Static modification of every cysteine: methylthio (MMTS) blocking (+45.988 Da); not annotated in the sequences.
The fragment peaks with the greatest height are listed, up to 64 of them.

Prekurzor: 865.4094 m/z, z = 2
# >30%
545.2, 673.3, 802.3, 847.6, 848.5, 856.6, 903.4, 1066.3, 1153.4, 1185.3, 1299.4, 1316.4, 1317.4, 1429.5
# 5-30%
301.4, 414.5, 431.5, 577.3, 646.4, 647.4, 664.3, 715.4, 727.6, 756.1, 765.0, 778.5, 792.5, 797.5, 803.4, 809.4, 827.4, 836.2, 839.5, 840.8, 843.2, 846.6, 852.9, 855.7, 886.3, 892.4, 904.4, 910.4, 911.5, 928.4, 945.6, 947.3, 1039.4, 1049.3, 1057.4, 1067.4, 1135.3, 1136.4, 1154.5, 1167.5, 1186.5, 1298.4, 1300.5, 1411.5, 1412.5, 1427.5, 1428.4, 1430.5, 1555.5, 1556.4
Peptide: NSVIYSYTEQNQQR [near certain]
Theoretical neutral mass: 1728.8067 Da
Precursor error: -1.4 ppm
Share of listed intensity explained: 71%
Organism: Bemisia tabaci
Observed mass: 1728.804 Da
Order not fixed by the main ion series: N1-S2
Peak identities: 545.2 -> y4, 577.3 -> b5, 646.4 -> b6-H2O, 664.3 -> b6, 673.3 -> y5, 715.4 -> y11++, 765.0 -> y12++, 802.3 -> y6, 803.4 -> y6 isotope, 809.4 -> b7-H2O, 827.4 -> b7, 856.6 -> precursor-H2O++, 886.3 -> y7-NH3, 903.4 -> y7, 904.4 -> y7 isotope, 910.4 -> b8-H2O, 928.4 -> b8, 1039.4 -> b9-H2O, 1049.3 -> y8-NH3, 1057.4 -> b9, 1066.3 -> y8, 1067.4 -> y8 isotope, 1136.4 -> y9-NH3, 1153.4 -> y9, 1154.5 -> y9 isotope, 1167.5 -> b10-H2O, 1185.3 -> b10, 1186.5 -> b10 isotope, 1298.4 -> y10-H2O, 1299.4 -> b11, 1300.5 -> b11 isotope, 1316.4 -> y10, 1317.4 -> y10 isotope, 1411.5 -> y11-H2O, 1412.5 -> y11-NH3, 1427.5 -> b12, 1429.5 -> y11, 1430.5 -> y11 isotope, 1555.5 -> b13, 1556.4 -> b13 isotope

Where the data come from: Material from Bemisia tabaci was analysed. Sample details: material: whole adult insects; medium: cotton seedlings. Proteins were digested with trypsin. Run on LTQ Orbitrap Velos. Fragments were measured at unit resolution, so match them within 0.5 m/z.